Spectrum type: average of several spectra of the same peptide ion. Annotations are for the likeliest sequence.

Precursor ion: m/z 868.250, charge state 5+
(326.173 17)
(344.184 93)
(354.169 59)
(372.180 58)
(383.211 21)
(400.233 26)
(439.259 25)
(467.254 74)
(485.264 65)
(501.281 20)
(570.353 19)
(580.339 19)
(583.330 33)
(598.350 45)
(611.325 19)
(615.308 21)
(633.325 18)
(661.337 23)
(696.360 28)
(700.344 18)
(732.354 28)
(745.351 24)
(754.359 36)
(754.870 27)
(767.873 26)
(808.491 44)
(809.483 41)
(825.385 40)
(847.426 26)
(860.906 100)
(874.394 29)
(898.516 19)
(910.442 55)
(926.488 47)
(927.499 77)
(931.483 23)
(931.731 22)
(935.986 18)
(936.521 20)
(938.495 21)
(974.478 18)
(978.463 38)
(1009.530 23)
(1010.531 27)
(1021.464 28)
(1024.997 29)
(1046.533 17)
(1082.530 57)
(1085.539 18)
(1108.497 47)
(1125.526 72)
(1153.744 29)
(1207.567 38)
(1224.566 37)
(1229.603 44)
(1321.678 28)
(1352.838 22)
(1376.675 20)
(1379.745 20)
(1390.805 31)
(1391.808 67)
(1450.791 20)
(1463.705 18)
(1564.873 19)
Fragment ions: 344.18: a3 | 354.17: b3-H2O | 372.18: b3 | 467.25: b4-H2O | 485.26: b4 | 570.35: a5 | 580.34: b5-H2O | 598.35: b5 | 615.31: y10^2+ | 633.33: y5 | 696.36: internal PQLLED | 732.35: y12^2+ | 767.87: y13^2+ | 825.39: y14^2+ | 860.91: y15^2+ | 910.44: y16^2+ | 974.48: y17^2+ | 978.46: y8-NH3 | 1025.00: y18^2+ | 1082.53: y9 | 1229.60: y10 | 1376.68: y11 | 1463.71: y12
Call: ELELLPQLLEDLEAKLEALQTQVADASFFSQPHEQTQK 0.90
Calculated mass: 4336.2115 Da

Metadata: Species of origin: Escherichia coli. Fragment ions were generated by HCD.